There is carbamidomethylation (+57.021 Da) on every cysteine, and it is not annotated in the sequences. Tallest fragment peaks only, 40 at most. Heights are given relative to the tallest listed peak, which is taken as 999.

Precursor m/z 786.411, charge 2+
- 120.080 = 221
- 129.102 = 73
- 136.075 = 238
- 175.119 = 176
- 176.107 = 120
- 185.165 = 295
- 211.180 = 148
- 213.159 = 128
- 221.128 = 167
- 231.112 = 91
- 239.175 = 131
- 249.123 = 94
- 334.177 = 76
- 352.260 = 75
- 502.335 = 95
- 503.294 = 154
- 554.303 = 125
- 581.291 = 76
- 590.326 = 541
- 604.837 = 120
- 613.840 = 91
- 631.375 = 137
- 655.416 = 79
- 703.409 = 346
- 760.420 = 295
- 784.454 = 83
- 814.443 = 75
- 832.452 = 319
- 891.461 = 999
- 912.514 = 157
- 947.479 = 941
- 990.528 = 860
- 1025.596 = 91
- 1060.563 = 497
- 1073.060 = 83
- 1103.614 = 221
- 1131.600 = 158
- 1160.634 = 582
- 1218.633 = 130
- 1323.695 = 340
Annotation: [(120.080, "imm. F"), (136.075, "imm. Y"), (175.119, "y1"), (221.128, "a2"), (231.112, "b2-H2O"), (249.123, "b2"), (334.177, "int YGL"), (502.335, "y4"), (631.375, "y5"), (760.420, "y6"), (891.461, "y7"), (990.528, "y8"), (1103.614, "y9"), (1160.634, "y10"), (1323.695, "y11")]
Peptide call: FTYGLVMEEIITR (0.99)
Modified residues: none | Elemental formula: C72H114N16O21S | Monoisotopic mass: 1570.8065 Da | Bonds covered: 9 of 12 | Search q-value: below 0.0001 | Order not fixed by the main ion series: F1-T2, I10-T12
Likely interfering peptide: VLSNKIEQLNSAIDEISSQLR/3 at m/z 786.43, with b2 213.159, y4 503.294, y5 590.326, b6 655.416, y6 703.409, b7 784.454, y7 832.452, b8 912.514, y8 947.479, b9 1025.596, y9 1060.563, y10 1131.600, y11 1218.633

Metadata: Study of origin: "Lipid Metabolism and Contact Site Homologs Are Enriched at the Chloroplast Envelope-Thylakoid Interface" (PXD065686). This sample is of Lathyrus oleraceus origin. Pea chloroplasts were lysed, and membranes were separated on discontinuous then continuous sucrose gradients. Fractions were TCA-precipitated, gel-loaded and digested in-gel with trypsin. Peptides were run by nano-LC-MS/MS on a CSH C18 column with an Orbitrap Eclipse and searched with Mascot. Experimental condition: material: chloroplast membrane fraction; extract: sucrose gradient membrane fraction, in-gel tryptic digest. Digestion: trypsin. The spectra were recorded on Orbitrap Eclipse.